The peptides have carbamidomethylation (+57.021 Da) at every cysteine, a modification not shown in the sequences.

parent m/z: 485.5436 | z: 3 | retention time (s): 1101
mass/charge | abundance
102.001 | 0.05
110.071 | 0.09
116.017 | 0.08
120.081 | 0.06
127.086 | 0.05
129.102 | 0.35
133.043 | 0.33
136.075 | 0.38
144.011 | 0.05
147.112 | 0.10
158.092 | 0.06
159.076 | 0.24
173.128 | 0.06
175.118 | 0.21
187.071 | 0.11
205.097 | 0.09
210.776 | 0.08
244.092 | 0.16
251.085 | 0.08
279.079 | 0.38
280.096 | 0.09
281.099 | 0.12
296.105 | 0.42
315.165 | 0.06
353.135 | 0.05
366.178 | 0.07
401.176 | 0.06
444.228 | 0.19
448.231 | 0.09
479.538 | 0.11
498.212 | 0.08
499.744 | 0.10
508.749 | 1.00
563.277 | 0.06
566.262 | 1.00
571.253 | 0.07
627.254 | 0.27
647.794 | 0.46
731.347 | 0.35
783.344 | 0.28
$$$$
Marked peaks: 175.118 y1, 448.231 y3, 731.347 y6, 366.178 y6++, 444.228 y7++, 508.749 y8++, 566.262 y9++, 647.794 y10++, 158.092 y1-NH3, 499.744 y8-H2O++, 133.043 a1, 296.105 a2, 479.538 precursor-H2O+++, 159.076 int GE-CO, 187.071 int GE, 401.176 int DER, 136.075 imm Y
Best match: CYDERPGECIR
Confidence in the match: firm
Close rivals: n/a
Molecular formula: C58H91N19O21S2; Mass error: +0.8 ppm; Matched intensity: 65%; Backbone bonds with an ion: 7 of 10; Observed mass: 1453.609 Da; Residues the ladder does not order: P6-E8, C9-I10

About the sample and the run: Origin (species): Actinia fragacea. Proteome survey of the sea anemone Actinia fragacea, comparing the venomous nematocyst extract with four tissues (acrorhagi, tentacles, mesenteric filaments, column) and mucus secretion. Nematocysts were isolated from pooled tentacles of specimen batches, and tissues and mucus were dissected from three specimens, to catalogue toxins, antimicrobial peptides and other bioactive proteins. Recorded for this sample: extract: SDT buffer protein extract, trypsin digest. Proteolysis was carried out with trypsin. Spectra were recorded on Q Exactive HF using HCD fragmentation.